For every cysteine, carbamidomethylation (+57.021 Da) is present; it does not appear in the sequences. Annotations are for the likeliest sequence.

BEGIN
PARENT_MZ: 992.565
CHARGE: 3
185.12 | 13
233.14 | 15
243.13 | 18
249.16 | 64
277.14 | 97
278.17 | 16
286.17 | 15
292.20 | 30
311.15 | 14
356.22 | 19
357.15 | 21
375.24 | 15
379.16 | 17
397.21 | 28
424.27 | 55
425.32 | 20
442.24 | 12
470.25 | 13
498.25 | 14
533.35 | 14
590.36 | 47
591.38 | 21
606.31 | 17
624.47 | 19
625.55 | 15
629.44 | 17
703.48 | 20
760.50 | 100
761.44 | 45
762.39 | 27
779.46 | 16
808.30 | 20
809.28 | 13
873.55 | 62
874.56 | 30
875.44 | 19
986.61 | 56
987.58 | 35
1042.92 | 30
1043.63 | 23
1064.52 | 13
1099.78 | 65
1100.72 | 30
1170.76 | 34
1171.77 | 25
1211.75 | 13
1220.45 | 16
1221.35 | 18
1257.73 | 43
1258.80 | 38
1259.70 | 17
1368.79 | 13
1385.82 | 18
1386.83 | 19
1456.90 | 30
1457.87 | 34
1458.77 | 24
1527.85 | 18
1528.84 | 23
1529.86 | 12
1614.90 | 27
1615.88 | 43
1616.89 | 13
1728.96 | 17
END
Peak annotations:
249.16  a2
277.14  b2
292.20  y2
424.27  b3
425.32  b3 M+1
533.35  y4
590.36  y5
591.38  y5 M+1
629.44  y12^2+
703.48  y6
760.50  y7
761.44  y7 M+1
779.46  b6
873.55  y8
874.56  y8 M+1
986.61  y9
987.58  y9 M+1
1042.92  y21^2+
1064.52  b9
1099.78  y10
1100.72  y10 M+1
1170.76  y11
1171.77  y11 M+1
1220.45  y24^2+
1257.73  y12
1258.80  y12 M+1
1368.79  y13-17
1385.82  y13
1386.83  y13 M+1
1456.90  y14
1457.87  y14 M+1
1527.85  y15
1614.90  y16
Matches:
1. IYFLNQLGDLALSAAQSALLLGIGLQHK[Label:13C(6)15N(2)] [0.99]
Modified residues: a heavy SILAC label on K28
Molecular formula: C131[13C]6H223N33[15N]2O38
Monoisotopic mass: 2974.6735 Da
Share of listed intensity explained: 68%
Bonds covered: 20 of 27
From protein: RNA cytidine acetyltransferase (NAT10, Q9H0A0)
Protein positions: 848-875
Protein's organism: Homo sapiens
Measured neutral mass: 2974.673 Da
Order not fixed by the main ion series: I1-Y2, N5-Q6, G8-D9, L10-L12, L25-Q26, H27-K28

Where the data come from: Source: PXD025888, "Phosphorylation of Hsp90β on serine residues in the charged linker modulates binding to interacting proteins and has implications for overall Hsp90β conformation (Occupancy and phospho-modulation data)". Sample species: Homo sapiens. Instrument = Orbitrap Fusion. The fragment scans are low resolution (about ±0.5 m/z).